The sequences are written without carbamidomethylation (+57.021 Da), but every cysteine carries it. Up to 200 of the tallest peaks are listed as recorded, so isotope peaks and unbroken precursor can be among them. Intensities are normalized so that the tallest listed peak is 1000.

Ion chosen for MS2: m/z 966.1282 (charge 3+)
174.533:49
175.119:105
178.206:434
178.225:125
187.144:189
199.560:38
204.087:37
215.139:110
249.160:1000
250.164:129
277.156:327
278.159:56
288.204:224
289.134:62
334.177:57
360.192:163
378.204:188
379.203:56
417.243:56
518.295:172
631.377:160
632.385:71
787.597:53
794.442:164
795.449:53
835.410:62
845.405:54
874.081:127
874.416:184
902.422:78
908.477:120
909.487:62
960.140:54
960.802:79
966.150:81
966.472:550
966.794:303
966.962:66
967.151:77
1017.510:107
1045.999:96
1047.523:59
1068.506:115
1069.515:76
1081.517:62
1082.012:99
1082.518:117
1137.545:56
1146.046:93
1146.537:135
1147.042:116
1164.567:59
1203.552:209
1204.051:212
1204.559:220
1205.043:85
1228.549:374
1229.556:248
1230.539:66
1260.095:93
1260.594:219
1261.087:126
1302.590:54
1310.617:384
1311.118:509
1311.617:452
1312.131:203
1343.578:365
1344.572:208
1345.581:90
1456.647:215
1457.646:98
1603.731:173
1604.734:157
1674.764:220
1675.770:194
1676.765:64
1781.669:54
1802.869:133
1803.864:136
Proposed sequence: YITLDEACKKAFLDCCNYITELR
ID confidence: 99%
PTMs: only the fixed ones
Molecular formula: C126H198N32O40S3
Matched intensity: 69%
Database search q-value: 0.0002
Order taken from the database: Y1-I2, C8-K9, F12-L13, C15-N17
Labelled peaks: {"175.119": "y1", "288.204": "y2", "417.243": "y3", "518.295": "y4", "631.377": "y5", "794.442": "y6", "1228.549": "y9", "1343.578": "y10", "1603.731": "y12", "1674.764": "y13", "1802.869": "y14", "1045.999": "y16^2", "1081.517": "y17^2", "1146.046": "y18^2", "1203.552": "y19^2", "1260.095": "y20^2", "1310.617": "y21^2", "874.081": "y21^3", "277.156": "b2", "378.204": "b3", "360.192": "b3-H2O", "249.160": "a2", "187.144": "int. IT-CO", "215.139": "int. IT", "289.134": "int. CK", "250.164": "a2 iso1", "278.159": "b2 iso1", "632.385": "y5 iso1", "795.449": "y6 iso1", "874.416": "y21^3 iso1", "1082.012": "y17^2 iso1", "1082.518": "y17^2 iso2", "1204.051": "y19^2 iso1", "1204.559": "y19^2 iso2", "1229.556": "y9 iso1", "1260.594": "y20^2 iso1", "1261.087": "y20^2 iso2", "1311.118": "y21^2 iso1", "1311.617": "y21^2 iso2", "1344.572": "y10 iso1", "1345.581": "y10 iso2", "1604.734": "y12 iso1", "1675.770": "y13 iso1", "1676.765": "y13 iso2", "1803.864": "y14 iso1"}

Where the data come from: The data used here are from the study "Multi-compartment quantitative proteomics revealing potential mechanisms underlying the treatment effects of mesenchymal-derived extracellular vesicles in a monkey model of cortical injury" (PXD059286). This sample is of Macaca mulatta origin. Recorded for this sample: material: depleted plasma; health: cortical injury of primary motor cortex; time: 14 days after injury (before second infusion). Digestion was done with trypsin. Spectra were acquired by HCD fragmentation; the instrument was Orbitrap Fusion Lumos.